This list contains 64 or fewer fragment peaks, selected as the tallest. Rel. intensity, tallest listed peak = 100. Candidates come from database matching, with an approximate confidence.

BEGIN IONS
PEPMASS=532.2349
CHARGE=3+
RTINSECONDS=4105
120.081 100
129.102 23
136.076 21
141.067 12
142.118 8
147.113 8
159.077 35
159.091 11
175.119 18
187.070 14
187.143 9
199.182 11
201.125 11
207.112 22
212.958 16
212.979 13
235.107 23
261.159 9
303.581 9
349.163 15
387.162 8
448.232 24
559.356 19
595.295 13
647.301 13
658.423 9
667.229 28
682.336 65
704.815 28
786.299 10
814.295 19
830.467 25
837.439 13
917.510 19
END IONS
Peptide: DADTQNFVSFVC(+71.04)R with a sodium ion in place of a proton (+21.982 Da) (unlocalised) (prob. 90%)
Protein: Enoyl-CoA delta isomerase 1, mitochondrial (DCI, Q2NL38)
Protein's organism: Bos taurus
Measured neutral mass: 1593.683 Da
Marked peaks:
y1: 175.119
y2: 349.163
y3: 448.232
y4: 595.295
y5: 682.336
y11(2+): 704.815
b2: 187.070
b6: 667.229
b7: 814.295
a2: 159.077
a7: 786.299
internal SF-28: 207.112
internal SF: 235.107
Imm-F: 120.081

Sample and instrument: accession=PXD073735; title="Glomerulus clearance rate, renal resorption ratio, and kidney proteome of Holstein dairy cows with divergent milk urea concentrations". Taxonomy: Bos taurus. Digestion was done with trypsin. Spectra from Q Exactive HF.